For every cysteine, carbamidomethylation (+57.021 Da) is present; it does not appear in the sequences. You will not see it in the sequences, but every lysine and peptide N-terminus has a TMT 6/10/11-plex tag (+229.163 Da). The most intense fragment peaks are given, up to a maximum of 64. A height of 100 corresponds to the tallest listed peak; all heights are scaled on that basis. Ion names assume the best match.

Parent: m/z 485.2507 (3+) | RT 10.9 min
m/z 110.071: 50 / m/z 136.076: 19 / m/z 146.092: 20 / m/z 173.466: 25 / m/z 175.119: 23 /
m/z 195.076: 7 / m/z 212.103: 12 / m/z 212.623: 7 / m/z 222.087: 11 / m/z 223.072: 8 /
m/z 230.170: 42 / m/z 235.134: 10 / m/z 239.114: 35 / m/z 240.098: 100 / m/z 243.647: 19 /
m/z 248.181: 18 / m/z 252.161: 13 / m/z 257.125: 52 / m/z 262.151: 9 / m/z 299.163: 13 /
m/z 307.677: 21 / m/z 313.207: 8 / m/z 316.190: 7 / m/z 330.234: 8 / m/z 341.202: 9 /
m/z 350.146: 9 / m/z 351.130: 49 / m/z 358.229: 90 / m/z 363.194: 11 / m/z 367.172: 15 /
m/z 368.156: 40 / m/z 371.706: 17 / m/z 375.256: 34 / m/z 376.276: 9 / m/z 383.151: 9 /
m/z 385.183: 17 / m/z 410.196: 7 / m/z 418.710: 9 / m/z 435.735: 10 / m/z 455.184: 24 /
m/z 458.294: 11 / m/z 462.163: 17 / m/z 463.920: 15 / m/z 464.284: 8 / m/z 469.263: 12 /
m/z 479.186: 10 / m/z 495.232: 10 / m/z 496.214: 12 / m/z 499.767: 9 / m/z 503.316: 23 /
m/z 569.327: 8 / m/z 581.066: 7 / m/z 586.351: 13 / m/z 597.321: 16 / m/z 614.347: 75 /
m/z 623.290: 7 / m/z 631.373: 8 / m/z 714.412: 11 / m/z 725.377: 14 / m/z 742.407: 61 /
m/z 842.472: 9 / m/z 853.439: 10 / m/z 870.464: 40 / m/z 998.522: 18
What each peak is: 110.071 (imm. H) | 230.170 (tag ion) | 330.234 (a1) | 358.229 (b1) | 367.172 (int. QHT) | 385.183 (int. QQQ) | 458.294 (a2) | 469.263 (b2-17) | 495.232 (int. QQHT) | 586.351 (a3) | 597.321 (b3-17) | 614.347 (b3) | 714.412 (a4) | 725.377 (b4-17) | 742.407 (b4) | 842.472 (a5) | 853.439 (b5-17) | 870.464 (b5) | 998.522 (b6)
Proposed peptides:
1. QQQQQQQHTA | confident
Modifications: only the fixed ones
Precursor mass error: +2.1 ppm
Backbone bonds with an ion: 5 of 9
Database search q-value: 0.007
From protein: BTB domain-containing protein (CTHT_0067120, G0SGP8)
Protein's organism: Chaetomium thermophilum
Specificity: one end was not made by the enzyme
Order taken from the database: Q7-A10

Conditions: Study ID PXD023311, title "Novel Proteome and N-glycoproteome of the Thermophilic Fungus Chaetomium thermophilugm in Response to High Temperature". Biological source: Thermochaetoides thermophila. Proteolysis was carried out with trypsin. The peptide ions were fragmented by HCD; the mass spectrometer was Q Exactive Plus.